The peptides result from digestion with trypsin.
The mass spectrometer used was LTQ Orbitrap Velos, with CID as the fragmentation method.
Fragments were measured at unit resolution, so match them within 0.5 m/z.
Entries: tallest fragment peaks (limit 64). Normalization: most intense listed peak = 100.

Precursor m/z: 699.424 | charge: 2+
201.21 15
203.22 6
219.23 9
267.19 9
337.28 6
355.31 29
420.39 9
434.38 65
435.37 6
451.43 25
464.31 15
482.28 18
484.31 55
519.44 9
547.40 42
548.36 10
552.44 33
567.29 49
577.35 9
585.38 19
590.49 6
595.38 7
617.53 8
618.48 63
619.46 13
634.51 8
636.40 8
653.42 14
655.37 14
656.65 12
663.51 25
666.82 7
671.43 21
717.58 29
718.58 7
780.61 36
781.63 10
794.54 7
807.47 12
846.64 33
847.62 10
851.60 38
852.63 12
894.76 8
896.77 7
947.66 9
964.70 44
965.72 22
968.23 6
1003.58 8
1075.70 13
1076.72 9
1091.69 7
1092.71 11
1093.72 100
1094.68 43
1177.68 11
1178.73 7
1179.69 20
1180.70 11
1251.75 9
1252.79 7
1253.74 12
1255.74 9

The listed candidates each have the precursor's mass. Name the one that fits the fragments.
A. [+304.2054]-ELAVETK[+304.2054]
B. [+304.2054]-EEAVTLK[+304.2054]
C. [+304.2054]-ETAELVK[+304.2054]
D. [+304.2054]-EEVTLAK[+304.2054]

(A)

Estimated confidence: confident
Annotated peaks:
m/z 434.38: b1
m/z 435.37: b1 isotope
m/z 451.43: y1
m/z 519.44: a2
m/z 547.40: b2
m/z 548.36: b2 isotope
m/z 552.44: y2
m/z 590.49: a3
m/z 618.48: b3
m/z 619.46: b3 isotope
m/z 663.51: y3-H2O
m/z 717.58: b4
m/z 718.58: b4 isotope
m/z 780.61: y4
m/z 781.63: y4 isotope
m/z 846.64: b5
m/z 847.62: b5 isotope
m/z 851.60: y5
m/z 852.63: y5 isotope
m/z 947.66: b6
m/z 964.70: y6
m/z 965.72: y6 isotope